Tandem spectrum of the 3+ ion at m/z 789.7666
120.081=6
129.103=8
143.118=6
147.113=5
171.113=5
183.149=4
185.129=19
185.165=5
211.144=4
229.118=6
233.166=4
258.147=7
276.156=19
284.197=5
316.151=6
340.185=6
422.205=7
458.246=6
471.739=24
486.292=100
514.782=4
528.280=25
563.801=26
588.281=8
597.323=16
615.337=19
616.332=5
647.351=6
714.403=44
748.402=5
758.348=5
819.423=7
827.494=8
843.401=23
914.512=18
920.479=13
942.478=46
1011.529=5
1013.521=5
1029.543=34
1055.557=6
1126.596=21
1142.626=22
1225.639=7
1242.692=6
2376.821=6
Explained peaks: no assignments
Rank 1: unknown
Precursor neutral mass: 2366.278 Da

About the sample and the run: Enzyme used for proteolysis: trypsin. The peptides were measured on Q Exactive.